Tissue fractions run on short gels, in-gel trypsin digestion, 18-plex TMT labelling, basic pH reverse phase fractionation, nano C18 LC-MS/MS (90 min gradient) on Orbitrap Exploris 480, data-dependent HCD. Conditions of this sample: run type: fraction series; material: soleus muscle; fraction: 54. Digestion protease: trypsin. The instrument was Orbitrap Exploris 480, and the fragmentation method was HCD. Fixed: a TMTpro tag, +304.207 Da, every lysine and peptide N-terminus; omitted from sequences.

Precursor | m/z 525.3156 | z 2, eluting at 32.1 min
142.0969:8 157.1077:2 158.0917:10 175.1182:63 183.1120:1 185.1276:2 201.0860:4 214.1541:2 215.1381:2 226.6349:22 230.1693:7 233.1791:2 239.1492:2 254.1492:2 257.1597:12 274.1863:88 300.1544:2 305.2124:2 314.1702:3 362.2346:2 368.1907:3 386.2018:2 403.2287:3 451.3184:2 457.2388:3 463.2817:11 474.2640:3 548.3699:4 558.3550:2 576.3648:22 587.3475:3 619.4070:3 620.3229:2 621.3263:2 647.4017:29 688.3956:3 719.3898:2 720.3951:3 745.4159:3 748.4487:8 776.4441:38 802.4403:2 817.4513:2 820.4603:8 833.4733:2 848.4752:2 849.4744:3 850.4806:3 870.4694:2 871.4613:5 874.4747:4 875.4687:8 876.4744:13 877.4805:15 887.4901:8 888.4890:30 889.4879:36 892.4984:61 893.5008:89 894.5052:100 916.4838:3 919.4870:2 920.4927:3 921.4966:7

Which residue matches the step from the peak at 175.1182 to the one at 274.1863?
Observed difference: 99.0681. Matching residue: valine (V). Residue mass: 99.0684.

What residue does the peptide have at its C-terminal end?
Arginine, symbol R.

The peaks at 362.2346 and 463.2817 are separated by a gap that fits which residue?
A difference of 101.0471 is observed; it matches threonine (T), residue mass 101.0477.

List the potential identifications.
{"GTLAEVR": 0.99}

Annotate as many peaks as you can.
274.1863 y(2), 175.1182 y(1), 776.4441 b(5), 647.4017 b(4), 576.3648 b(3), 257.1597 y(2)-17, 463.2817 b(2), 158.0917 y(1)-17, 748.4487 a(5), 548.3699 a(3), 474.2640 y(4), 457.2388 y(4)-17, 403.2287 y(3), 587.3475 y(5), 314.1702 int(LAE), 688.3956 y(6), 619.4070 a(4), 362.2346 b(1), 305.2124 tag ion, 386.2018 y(3)-17, 300.1544 int(AEV), 558.3550 b(3)-18, 157.1077 y(1)-18

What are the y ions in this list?
y1, y2, y3, y4, y5 and y6.

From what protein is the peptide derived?
N-lysine methyltransferase SMYD2 (Smyd2, Q8R5A0), residues 219 to 225.